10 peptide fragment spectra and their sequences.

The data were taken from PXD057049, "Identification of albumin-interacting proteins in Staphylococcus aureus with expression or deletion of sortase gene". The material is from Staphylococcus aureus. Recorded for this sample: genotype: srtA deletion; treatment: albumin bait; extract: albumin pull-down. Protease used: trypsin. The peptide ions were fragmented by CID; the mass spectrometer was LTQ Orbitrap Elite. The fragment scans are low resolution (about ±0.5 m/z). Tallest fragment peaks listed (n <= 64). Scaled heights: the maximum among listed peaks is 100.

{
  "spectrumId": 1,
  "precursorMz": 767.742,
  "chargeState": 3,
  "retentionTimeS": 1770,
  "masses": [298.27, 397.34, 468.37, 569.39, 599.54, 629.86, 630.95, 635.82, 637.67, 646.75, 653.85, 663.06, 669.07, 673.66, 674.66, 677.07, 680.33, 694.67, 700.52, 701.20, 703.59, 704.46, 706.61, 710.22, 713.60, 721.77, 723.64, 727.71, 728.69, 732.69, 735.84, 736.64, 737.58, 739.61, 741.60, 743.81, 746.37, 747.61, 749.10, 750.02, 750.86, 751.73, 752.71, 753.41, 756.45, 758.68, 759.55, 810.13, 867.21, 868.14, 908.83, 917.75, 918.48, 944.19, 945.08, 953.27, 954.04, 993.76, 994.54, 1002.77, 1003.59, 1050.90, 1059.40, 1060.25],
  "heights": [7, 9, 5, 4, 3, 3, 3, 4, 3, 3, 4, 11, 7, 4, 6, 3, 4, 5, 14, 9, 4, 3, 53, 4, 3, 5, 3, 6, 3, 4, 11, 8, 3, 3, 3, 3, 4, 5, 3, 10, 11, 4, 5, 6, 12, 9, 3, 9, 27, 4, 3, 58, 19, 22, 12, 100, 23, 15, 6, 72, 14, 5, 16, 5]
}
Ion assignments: 810.13 = y15^2+, 867.21 = y16^2+, 917.75 = y17^2+, 953.27 = y18^2+, 1002.77 = y19^2+, 1059.40 = y20^2+, 706.61 = y20^3+, 298.27 = b3, 397.34 = b4, 468.37 = b5, 569.39 = b6, 944.19 = y18-H2O^2+, 993.76 = y19-H2O^2+
Best hit: AIIVATNDNEAVAIKDM[Oxidation]QLAGK
Match confidence: highly likely, 90%
Other candidates: nothing close
Mods: oxidation on M17
Organism: Staphylococcus aureus

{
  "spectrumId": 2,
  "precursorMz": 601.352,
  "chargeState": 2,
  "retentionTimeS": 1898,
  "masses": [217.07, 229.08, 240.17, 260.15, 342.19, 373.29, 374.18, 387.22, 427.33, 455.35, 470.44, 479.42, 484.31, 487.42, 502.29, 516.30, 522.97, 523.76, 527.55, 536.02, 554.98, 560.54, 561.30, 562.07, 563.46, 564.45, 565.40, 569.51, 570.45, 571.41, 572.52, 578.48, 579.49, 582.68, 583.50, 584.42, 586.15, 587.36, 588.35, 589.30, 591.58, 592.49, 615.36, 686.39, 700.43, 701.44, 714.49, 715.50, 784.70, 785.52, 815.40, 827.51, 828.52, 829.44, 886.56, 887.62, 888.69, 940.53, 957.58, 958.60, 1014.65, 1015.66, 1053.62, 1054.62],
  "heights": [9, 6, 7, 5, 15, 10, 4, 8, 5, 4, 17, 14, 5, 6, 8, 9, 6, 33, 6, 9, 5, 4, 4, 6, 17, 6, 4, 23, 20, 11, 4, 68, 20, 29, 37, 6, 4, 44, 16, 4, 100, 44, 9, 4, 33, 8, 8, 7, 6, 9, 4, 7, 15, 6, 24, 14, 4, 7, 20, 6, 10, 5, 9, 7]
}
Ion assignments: 387.22 = y3, 516.30 = y4, 587.36 = y5, 700.43 = y6, 828.52 = y7, 957.58 = y8, 479.42 = y8^2+, 536.02 = y9^2+, 374.18 = b3, 502.29 = b4, 615.36 = b5, 686.39 = b6, 815.40 = b7, 940.53 = y8-NH3, 470.44 = y8-H2O^2+, 1053.62 = y9-NH3, 484.31 = b4-H2O, 217.07 = a2, 588.35 = y5 iso1, 701.44 = y6 iso1, 829.44 = y7 iso1, 958.60 = y8 iso1, 1054.62 = y9-NH3 iso1
Best hit: MIEKIAELVR
Match confidence: almost certain, 99%
Other candidates: nothing close
Mods: none

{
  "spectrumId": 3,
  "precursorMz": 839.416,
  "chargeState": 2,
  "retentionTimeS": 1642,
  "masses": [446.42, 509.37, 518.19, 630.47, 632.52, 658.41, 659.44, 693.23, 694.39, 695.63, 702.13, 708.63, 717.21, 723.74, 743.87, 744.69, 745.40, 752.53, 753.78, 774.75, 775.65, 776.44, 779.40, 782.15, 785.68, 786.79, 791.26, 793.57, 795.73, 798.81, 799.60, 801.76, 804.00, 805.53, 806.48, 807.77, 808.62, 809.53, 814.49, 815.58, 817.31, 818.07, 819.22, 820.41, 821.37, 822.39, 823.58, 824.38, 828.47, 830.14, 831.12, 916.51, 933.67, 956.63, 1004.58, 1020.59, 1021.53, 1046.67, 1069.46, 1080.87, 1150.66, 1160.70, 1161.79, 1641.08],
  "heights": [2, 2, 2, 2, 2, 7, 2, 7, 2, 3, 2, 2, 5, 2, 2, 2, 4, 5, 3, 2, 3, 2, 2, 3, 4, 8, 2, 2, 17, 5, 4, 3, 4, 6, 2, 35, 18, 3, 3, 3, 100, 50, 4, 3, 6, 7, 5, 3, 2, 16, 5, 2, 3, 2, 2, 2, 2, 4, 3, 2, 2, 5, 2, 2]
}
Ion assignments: 446.42 = y4, 658.41 = y6, 805.53 = y7, 933.67 = y8, 1046.67 = y9, 1160.70 = y10, 745.40 = b6, 1020.59 = b8, 830.14 = precursor-H2O^2+, 659.44 = y6 iso1, 806.48 = y7 iso1, 1161.79 = y10 iso1
Best hit: M[Oxidation]EQINIQFPDGNKK
Match confidence: highly likely, 90%
Other candidates: nothing close
Mods: oxidation on M1
Organism: Staphylococcus aureus

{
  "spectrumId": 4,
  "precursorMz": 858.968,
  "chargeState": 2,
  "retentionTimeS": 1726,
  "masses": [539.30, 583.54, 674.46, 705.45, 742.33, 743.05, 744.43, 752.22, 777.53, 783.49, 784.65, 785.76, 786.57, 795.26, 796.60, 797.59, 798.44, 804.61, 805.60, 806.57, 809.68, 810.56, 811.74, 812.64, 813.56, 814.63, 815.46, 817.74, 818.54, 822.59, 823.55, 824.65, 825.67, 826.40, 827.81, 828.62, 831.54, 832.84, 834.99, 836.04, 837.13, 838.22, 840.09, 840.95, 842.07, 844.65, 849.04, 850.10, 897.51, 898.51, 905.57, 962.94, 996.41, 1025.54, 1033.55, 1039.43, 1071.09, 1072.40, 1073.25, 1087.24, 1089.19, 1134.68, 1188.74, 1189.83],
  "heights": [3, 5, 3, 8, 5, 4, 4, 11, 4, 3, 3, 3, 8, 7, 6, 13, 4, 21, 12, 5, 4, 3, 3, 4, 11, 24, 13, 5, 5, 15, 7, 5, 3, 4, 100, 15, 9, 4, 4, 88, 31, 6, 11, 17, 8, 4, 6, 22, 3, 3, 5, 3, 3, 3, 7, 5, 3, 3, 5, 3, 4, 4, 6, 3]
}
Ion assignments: 583.54 = y5, 826.40 = y8, 897.51 = y9, 1025.54 = y10, 1188.74 = y11, 1134.68 = b11, 752.22 = y14^2+ or y7-NH3, 850.10 = precursor-H2O^2+, 1189.83 = y11 iso1
Best hit: TINSLYKAGADVIHSK
Match confidence: highly likely, 90%
Other candidates: nothing close
Mods: none
Organism: Staphylococcus aureus

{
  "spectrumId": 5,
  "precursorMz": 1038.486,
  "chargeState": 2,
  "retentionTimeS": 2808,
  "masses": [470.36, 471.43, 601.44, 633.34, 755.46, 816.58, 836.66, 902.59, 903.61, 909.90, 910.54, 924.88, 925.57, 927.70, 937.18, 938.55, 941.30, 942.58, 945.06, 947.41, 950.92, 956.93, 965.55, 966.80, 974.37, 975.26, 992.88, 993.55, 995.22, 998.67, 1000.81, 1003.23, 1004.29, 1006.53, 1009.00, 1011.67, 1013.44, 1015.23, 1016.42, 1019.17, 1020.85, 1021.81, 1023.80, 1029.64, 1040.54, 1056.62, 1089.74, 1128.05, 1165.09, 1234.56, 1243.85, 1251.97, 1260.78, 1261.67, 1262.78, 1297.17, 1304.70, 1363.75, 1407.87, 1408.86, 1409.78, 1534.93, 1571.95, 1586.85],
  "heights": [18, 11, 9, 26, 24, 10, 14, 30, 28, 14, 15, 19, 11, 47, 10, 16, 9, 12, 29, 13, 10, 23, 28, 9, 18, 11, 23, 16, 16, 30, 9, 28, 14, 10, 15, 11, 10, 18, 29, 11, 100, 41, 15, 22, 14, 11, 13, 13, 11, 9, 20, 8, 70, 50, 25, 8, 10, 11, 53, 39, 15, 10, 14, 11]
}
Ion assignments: 755.46 = y7, 902.59 = y8, 1260.78 = y11, 1407.87 = y12, 836.66 = y14^2+, 974.37 = y16^2+, 816.58 = b6, 1586.85 = b12, 601.44 = y6-NH3, 1304.70 = b10-NH3, 1029.64 = precursor-H2O^2+, 1261.67 = y11 iso1, 1408.86 = y12 iso1
Best hit: EQFTYFPNFFHQTGQGK
Match confidence: almost certain, 99%
Other candidates: nothing close
Mods: none
Organism: Staphylococcus aureus

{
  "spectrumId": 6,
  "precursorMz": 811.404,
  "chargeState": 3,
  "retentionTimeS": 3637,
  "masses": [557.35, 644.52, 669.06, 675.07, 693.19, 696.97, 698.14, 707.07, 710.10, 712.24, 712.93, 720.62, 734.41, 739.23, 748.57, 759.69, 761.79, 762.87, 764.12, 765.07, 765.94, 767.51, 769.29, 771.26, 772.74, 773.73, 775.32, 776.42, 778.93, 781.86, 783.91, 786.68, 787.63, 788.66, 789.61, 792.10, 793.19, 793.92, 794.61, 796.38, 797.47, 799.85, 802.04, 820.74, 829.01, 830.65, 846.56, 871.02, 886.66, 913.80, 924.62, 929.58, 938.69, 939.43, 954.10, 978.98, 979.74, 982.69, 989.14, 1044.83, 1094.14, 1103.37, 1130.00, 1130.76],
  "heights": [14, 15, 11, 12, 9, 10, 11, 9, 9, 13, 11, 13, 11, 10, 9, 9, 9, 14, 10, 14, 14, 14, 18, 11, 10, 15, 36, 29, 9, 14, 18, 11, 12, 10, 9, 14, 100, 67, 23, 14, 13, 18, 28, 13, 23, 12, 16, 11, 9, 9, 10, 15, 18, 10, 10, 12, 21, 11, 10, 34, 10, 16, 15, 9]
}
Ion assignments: 557.35 = y5, 644.52 = y6, 775.32 = y7, 846.56 = y8, 793.92 = b13^2+, 938.69 = b16^2+, 1044.83 = b18^2+, 1094.14 = b19^2+ or y19-H2O^2+
Best hit: NITSEMRESFLDYAMSVIVAR
Match confidence: almost certain, 99%
Other candidates: nothing close
Mods: none

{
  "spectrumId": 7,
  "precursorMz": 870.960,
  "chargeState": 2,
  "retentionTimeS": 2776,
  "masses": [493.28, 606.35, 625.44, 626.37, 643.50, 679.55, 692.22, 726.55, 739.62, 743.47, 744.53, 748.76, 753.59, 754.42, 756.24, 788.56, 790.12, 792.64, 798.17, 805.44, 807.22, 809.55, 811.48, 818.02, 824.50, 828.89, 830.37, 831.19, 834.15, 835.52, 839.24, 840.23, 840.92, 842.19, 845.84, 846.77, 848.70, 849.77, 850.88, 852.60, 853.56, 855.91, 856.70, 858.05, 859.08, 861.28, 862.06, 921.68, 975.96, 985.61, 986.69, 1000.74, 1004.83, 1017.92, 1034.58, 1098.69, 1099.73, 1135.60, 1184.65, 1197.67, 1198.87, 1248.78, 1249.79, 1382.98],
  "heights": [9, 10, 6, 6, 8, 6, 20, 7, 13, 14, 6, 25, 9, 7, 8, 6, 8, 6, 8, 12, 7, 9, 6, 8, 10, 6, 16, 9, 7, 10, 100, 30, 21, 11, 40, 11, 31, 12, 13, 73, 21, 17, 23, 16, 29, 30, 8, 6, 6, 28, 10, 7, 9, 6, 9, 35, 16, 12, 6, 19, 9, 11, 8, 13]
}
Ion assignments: 493.28 = y5, 606.35 = y6, 743.47 = y7, 856.70 = y8, 985.61 = y9, 1098.69 = y10, 1197.67 = y11, 1382.98 = y13, 692.22 = y13^2+, 748.76 = y14^2+, 805.44 = y15^2+, 643.50 = b6, 756.24 = b7, 1135.60 = b10, 1248.78 = b11, 798.17 = b15^2+, 726.55 = y7-NH3, 625.44 = b6-H2O, 626.37 = b6-NH3, 739.62 = b7-NH3 or y14-H2O^2+, 744.53 = y7 iso1, 986.69 = y9 iso1, 1099.73 = y10 iso1, 1198.87 = y11 iso1, 1249.79 = b11 iso1
Best hit: MNIGQVLELHLGM[Oxidation]AAK
Match confidence: almost certain, 99%
Other candidates: nothing close
Mods: oxidation on M13
Organism: Staphylococcus aureus

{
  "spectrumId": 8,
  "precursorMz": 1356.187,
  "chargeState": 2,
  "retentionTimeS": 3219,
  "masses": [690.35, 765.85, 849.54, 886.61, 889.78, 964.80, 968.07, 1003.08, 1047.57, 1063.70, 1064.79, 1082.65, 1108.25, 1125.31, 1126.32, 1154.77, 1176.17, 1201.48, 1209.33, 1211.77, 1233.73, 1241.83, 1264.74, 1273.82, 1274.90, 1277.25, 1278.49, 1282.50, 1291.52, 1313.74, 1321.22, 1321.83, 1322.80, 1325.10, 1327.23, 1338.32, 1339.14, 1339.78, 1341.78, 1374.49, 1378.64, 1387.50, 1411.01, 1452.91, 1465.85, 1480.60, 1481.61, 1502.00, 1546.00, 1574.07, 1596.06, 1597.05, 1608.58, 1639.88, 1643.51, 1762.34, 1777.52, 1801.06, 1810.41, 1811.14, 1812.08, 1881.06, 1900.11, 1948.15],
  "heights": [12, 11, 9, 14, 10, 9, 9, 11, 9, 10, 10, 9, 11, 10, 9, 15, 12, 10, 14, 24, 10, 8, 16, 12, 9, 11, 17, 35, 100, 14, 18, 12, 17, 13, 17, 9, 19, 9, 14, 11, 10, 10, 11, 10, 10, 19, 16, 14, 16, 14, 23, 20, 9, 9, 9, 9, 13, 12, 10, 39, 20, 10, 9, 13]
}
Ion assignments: 1339.14 = y12, 1596.06 = y15, 690.35 = b6, 1502.00 = b14, 1597.05 = y15 iso1
Best hit: NISNNM[Oxidation]LVTIDAAQGKIFEGYANVL
Match confidence: highly likely, 90%
Other candidates: nothing close
Mods: oxidation on M6
Organism: Staphylococcus aureus

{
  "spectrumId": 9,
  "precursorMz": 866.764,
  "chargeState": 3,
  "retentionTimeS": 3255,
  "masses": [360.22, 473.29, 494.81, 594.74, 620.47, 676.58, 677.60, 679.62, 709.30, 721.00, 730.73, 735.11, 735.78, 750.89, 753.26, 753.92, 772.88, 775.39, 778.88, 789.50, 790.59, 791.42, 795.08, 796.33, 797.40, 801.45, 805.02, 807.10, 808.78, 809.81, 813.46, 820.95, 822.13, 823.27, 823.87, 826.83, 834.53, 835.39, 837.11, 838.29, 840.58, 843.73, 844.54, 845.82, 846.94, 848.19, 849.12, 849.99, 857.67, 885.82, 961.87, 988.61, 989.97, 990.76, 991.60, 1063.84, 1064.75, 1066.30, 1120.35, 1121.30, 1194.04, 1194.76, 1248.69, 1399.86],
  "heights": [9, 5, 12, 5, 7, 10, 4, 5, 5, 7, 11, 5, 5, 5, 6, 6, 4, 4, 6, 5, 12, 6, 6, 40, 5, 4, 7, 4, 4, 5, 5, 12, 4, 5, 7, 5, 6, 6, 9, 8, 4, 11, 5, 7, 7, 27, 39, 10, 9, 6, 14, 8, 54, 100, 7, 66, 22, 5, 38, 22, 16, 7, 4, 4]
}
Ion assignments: 988.61 = y9, 494.81 = y9^2+, 676.58 = y12^2+, 790.59 = y14^2+, 846.94 = y15^2+, 961.87 = y17^2+, 989.97 = y18^2+, 1063.84 = y19^2+, 1120.35 = y20^2+, 1194.04 = y21^2+, 796.33 = y21^3+, 360.22 = b3, 473.29 = b4, 620.47 = b5
Best hit: LVM[Oxidation]LFGDNLLDFTDPKEATAESR
Match confidence: highly likely, 90%
Other candidates: nothing close
Mods: oxidation on M3

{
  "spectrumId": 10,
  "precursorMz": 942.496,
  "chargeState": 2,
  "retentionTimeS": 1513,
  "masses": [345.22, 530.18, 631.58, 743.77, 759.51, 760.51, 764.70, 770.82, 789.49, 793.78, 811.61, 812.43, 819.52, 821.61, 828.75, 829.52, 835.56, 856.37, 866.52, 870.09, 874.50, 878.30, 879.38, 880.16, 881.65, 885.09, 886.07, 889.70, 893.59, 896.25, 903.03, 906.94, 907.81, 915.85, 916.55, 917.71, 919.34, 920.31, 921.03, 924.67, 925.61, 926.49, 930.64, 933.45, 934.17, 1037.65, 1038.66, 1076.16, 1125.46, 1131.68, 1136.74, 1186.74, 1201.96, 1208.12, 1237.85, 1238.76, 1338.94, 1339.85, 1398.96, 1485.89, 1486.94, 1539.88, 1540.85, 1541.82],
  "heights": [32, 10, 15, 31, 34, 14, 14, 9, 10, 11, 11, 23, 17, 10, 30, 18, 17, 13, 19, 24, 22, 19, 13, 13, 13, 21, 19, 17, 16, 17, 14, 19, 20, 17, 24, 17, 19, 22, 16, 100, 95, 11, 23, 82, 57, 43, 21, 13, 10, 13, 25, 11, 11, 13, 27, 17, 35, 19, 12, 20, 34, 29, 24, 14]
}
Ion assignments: 345.22 = y3, 631.58 = y6, 759.51 = y7, 874.50 = y8, 1037.65 = y9, 1136.74 = y10, 1237.85 = y11, 1338.94 = y12, 1485.89 = y13, 743.77 = y13^2+, 828.75 = y15^2+, 1125.46 = b10, 1539.88 = b14, 933.45 = precursor-H2O^2+, 760.51 = y7 iso1, 1038.66 = y9 iso1, 1238.76 = y11 iso1, 1339.85 = y12 iso1, 1540.85 = b14 iso1
Best hit: NNGLFTTVYDKTGKPTK
Match confidence: almost certain, 99%
Other candidates: nothing close
Mods: none